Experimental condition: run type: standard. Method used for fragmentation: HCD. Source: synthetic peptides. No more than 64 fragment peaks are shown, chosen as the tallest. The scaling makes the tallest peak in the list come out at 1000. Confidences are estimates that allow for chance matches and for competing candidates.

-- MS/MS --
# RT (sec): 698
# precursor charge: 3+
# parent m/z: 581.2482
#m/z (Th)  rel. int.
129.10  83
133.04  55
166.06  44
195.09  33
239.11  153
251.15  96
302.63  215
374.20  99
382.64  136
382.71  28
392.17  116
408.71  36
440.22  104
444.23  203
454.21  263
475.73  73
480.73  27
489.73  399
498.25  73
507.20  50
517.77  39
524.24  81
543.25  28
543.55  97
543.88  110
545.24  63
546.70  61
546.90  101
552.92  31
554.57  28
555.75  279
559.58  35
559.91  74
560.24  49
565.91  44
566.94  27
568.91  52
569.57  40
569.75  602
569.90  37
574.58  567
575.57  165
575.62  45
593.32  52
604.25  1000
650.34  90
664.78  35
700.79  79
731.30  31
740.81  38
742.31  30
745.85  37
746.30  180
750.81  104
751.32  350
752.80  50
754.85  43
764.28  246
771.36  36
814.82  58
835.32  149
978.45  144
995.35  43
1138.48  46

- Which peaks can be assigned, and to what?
  * 392.17 = y3 +C[Carbamidomethyl]GR
* 507.20 = y4 +D
* 604.25 = y5 +P
* 302.63 = y5(2+)
* 764.28 = y6 +C[Carbamidomethyl]
* 382.64 = y6(2+)
* 835.32 = y7 +A
* 995.35 = y8 +C[Carbamidomethyl]
* 546.70 = y9(2+) +P
* 746.30 = y13(2+)
* 814.82 = y14(2+) +H
* 543.55 = y14(3+)
* 251.15 = b2 +LH
* 593.32 = b5 +RGE
* 650.34 = b6 +G
* 374.20 = b7(2+) +P
* 454.21 = b8(2+) +C[Carbamidomethyl]
* 978.45 = b9 +A
* 489.73 = b9(2+)
* 1138.48 = b10 +C[Carbamidomethyl]
* 569.75 = b10(2+)
* 480.73 = b9-H2O(2+)
* 575.57 = p-NH3(3+)
* 133.04 = Imm-C(cam)
* 543.88 = y14(3+) isotope

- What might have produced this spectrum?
  LHRGEGPC[Carbamidomethyl]AC[Carbamidomethyl]PDC[Carbamidomethyl]GR, confident, 99%